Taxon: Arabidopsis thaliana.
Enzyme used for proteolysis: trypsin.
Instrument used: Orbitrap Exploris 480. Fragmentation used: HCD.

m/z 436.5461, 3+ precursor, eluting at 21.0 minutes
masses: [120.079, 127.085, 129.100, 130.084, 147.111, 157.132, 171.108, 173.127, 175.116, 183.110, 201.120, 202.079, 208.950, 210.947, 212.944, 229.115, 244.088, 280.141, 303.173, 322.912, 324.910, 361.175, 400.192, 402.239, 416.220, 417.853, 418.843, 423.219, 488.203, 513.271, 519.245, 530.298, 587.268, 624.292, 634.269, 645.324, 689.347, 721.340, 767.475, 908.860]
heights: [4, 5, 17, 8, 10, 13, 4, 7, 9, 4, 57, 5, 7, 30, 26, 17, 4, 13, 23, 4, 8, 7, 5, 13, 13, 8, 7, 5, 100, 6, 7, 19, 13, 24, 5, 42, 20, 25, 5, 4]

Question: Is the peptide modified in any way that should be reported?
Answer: Nope.

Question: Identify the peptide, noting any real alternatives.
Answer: SREDVPSNFEK
Confidence in the match: 99%

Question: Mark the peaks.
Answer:
147.111 → y1
423.219 → y3
624.292 → y5
721.340 → y6
361.175 → y6^2+
488.203 → b4
587.268 → b5
129.100 → y1-18
130.084 → y1-17
519.245 → y4-18
120.079 → imm(F)
Probably co-isolated: DLDQVAGR/2 at m/z 437.23, with y1 175.116, b2 229.115, y3 303.173, y4 402.239, y5 530.298, y6 645.324